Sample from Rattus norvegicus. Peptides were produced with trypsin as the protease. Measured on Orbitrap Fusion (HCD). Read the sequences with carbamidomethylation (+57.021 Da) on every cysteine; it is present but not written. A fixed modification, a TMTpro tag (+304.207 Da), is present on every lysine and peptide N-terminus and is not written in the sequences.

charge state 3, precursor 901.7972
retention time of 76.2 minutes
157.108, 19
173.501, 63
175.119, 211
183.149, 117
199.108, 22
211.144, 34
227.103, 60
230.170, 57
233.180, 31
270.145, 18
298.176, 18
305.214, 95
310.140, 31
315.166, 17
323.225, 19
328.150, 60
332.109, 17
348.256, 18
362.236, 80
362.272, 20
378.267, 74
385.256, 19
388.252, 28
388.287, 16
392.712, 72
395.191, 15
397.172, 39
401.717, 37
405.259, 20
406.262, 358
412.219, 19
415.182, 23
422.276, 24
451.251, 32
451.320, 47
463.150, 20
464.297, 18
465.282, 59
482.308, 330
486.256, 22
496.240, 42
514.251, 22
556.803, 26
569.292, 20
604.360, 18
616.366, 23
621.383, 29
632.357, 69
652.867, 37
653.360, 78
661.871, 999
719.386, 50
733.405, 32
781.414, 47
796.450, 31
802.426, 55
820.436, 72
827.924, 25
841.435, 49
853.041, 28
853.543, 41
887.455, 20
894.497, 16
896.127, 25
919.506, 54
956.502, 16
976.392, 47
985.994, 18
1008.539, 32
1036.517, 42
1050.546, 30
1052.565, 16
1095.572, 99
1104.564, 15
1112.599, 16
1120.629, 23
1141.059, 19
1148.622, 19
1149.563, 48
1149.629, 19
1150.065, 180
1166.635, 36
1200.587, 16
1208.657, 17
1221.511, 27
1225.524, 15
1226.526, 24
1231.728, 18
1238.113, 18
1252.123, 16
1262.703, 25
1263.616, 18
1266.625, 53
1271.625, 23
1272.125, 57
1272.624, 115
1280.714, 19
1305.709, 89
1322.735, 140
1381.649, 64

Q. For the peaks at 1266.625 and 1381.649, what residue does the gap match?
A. A gap of 115.024 fits aspartate (D), residue mass 115.027.

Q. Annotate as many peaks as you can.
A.
175.12	y1 +R
385.26	y3 +PL
482.31	y4 +P
1112.60	y9
556.80	y9++
1322.74	y11 +PI
661.87	y11++
719.39	y12++ +D
985.99	y17++
1036.52	y18++ +T
1149.56	y20++ +PE
406.26	b1 +T
632.36	b3 +PE
733.41	b4 +T
820.44	b5 +S
919.51	b6 +V
1050.55	b7 +M
1266.63	b9 +SE
1381.65	b10 +D
157.11	y1-H2O
464.30	y4-H2O
465.28	y4-NH3
621.38	y5-NH3
781.41	y6-NH3
894.50	y7-NH3
1008.54	y8-NH3
1095.57	y9-NH3
1208.66	y10-NH3
1305.71	y11-NH3
652.87	y11-H2O++
653.36	y11-NH3++
1141.06	y20-NH3++
802.43	b5-H2O
378.27	a1
604.36	a3
896.13	p-NH3+++
183.15	internal-PI-CO
199.11	internal-PE-CO
211.14	internal-PI
227.10	internal-PE
298.18	internal-PIS
310.14	internal-PET-H2O
315.17	internal-ISN
328.15	internal-PET
332.11	internal-SED
412.22	internal-PISN
415.18	internal-PETS
463.15	internal-MSED
514.25	internal-PETSV
305.21	cleaved tag

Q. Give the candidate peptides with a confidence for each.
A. TPETSVMSEDPISNLCRPPLR
Chance of being right: 0.99